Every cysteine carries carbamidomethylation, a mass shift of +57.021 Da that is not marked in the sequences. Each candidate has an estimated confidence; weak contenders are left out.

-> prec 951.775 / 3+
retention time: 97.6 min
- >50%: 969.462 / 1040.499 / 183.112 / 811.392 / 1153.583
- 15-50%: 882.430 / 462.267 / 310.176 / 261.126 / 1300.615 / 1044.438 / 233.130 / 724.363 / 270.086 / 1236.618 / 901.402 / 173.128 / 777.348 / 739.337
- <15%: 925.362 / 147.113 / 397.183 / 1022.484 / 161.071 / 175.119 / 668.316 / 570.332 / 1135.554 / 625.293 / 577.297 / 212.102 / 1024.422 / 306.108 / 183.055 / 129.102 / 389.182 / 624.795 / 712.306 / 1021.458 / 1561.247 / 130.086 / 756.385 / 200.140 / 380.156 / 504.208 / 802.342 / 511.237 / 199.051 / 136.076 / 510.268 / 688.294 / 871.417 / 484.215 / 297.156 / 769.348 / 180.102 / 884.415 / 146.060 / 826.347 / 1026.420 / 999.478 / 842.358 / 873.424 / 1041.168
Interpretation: W[Dioxidation]SPTGPGTNNPNANLM[Oxidation]LASASFDSTVR
Confidence: strong, 85%
Modified residues: dioxidation on W1 and oxidation on M16
Elemental formula: C120H185N35O44S
Monoisotopic mass: 2852.3035 Da
Share of listed intensity explained: 55%
Bonds covered: 13 of 26
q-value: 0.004
Source protein: F-box-like/WD repeat-containing protein TBL1XR1 (Tbl1xr1, Q8BHJ5)
Protein positions: 399-425
Taxon: Mus musculus
Precursor neutral mass: 2852.303 Da
Order not fixed by the main ion series: W1-S2, P3-T4, G5-N10, P11-L15, S24-V26
What each peak is: 175.119 is y(1) | 212.102 is internal NP | 233.130 is internal LM[Oxidation]-CO | 261.126 is internal LM[Oxidation] | 306.108 is b(2) | 397.183 is internal NPNA | 462.267 is y(4) | 484.215 is internal PGTNN | 504.208 is b(4) | 510.268 is internal PNANL | 577.297 is y(5) | 724.363 is y(6) | 811.392 is y(7) | 882.430 is y(8) | 969.462 is y(9) | 1022.484 is y(10)-H2O | 1026.420 is b(10)-H2O | 1040.499 is y(10) | 1044.438 is b(10) | 1153.583 is y(11) | 1236.618 is y(12)-CH4SO | 1300.615 is y(12)

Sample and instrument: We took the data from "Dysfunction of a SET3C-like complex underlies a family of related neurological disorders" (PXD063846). Sampled organism(s): Mus musculus. The study asks how neurodevelopmental disorder genes TBLR1, ANKRD11 and SETD5 assemble with the NCoR corepressor into a SET3C-like complex, and whether pathogenic missense mutations disrupt it. Tagged wild-type or mutant baits (TBLR1-mCherry in TBLR1-null Flp-In T-REx 293 cells, EGFP-ANKRD11, EGFP-SETD5) were immunoprecipitated in triplicate transfections and co-purifying proteins were identified by mass spectrometry. Experimental condition: strain: Flp-In T-REx 293; material: cells; genotype: TBLR1 knockout; treatment: bait: wild-type TBLR1-mCherry. Digestion: trypsin. Method used for fragmentation: HCD.